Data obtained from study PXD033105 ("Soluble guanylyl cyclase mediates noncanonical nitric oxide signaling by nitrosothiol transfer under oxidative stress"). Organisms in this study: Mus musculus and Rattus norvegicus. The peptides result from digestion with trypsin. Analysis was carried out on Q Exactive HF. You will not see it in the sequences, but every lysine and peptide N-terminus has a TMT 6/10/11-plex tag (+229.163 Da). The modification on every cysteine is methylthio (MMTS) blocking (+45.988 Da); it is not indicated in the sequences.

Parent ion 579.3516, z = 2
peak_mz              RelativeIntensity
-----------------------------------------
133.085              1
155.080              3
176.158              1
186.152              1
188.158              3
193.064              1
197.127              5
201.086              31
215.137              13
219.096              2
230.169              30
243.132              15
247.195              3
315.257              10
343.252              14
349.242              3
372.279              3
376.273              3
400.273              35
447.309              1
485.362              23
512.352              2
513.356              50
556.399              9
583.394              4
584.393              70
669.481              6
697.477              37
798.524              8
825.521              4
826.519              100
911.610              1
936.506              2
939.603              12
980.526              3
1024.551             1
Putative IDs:
* LGLALELEA [0.99]
Chemical formula: C50[13C]4H93N10[15N]O16
Calculated monoisotopic mass: 1156.6906 Da
Error: -1.7 ppm
Explained intensity: 92%
Bonds covered: 7 of 8
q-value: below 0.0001
Measured neutral mass: 1156.689 Da
Residues the ladder does not order: E8-A9
Fragment annotation:
201.086  y2-18
215.137  LE-28 internal
219.096  y2
230.169  intact tag
243.132  LE internal
315.257  a1
343.252  b1
372.279  a2
400.273  b2
485.362  a3
513.356  b3
556.399  a4
584.393  b4
669.481  a5
697.477  b5
798.524  a6
826.519  b6
911.610  a7
939.603  b7